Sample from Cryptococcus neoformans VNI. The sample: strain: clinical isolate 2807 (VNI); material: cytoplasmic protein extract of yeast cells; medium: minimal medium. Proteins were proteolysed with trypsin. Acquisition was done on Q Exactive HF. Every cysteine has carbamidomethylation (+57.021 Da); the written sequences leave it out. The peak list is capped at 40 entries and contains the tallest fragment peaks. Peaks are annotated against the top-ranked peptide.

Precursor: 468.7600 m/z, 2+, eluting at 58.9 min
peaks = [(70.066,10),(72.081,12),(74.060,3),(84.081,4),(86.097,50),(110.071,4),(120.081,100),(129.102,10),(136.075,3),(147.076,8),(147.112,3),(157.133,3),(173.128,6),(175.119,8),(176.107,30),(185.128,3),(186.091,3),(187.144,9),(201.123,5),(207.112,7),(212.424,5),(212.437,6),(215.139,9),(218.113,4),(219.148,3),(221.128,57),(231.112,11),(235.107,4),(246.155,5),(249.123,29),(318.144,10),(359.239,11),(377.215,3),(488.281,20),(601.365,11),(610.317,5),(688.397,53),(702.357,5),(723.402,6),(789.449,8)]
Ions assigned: 175.119: y1 +R, 246.155: y2 +A, 359.239: y3 +I, 488.281: y4 +E, 601.365: y5 +L, 688.397: y6 +S, 789.449: y7 +T, 249.123: b2 +FT, 231.112: b2-H2O, 318.144: b3-H2O, 221.128: a2, 157.133: internal IA-CO, 173.128: internal SL-CO, 185.128: internal IA, 201.123: internal SL, 74.060: immonium T, 86.097: immonium L/I, 120.081: immonium F
Candidate sequences:
- FTSLEIAR | confident
Modifications: none; Elemental formula: C42H69N11O13; Explained intensity: 72%; Backbone bonds with an ion: 7 of 7; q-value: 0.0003; Organism: Cryptococcus neoformans; Neutral mass: 935.505 Da